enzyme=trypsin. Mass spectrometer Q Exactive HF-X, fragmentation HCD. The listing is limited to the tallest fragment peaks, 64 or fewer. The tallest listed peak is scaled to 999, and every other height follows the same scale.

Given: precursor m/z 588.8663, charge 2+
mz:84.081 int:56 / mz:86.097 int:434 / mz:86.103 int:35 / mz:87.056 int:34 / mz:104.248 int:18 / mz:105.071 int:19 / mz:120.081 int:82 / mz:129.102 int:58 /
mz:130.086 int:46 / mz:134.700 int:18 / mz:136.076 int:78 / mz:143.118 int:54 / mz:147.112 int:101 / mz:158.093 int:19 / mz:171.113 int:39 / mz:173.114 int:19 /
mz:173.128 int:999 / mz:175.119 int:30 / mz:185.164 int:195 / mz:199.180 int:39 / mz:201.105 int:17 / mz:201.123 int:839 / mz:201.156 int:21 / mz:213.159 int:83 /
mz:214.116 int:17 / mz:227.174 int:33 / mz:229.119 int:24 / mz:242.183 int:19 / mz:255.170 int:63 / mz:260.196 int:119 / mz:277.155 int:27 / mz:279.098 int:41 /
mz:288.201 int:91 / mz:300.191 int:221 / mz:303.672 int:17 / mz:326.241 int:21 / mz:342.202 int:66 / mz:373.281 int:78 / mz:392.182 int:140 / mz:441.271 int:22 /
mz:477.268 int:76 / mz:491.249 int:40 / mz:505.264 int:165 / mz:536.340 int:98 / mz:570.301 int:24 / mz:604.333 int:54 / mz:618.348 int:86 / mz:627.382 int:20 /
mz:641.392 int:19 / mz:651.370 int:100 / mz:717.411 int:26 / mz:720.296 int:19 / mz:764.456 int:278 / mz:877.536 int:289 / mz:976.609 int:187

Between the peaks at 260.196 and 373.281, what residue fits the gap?
The distance between the peaks is 113.085, which fits the residue mass of leucine or isoleucine (L/I), 113.084.

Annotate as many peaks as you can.
147.112 (y1); 260.196 (y2); 373.281 (y3); 536.340 (y4); 651.370 (y5); 764.456 (y6); 877.536 (y7); 976.609 (y8); 201.123 (b2); 300.191 (b3); 641.392 (b6); 129.102 (y1-H2O); 130.086 (y1-NH3); 173.128 (a2); 185.164 (internal LV-CO); 199.180 (internal LL-CO); 213.159 (internal LV); 227.174 (internal LL); 229.119 (internal LD); 277.155 (internal YI); 279.098 (internal DY); 326.241 (internal LVL); 342.202 (internal LLD); 392.182 (internal LDY); 441.271 (internal VLLD); 505.264 (internal LLDY); 84.081 (immonium K-NH3); 86.097 (immonium L/I); 136.076 (immonium Y)

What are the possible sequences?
{"SLVLLDYILK": 0.99}

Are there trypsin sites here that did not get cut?
No, none.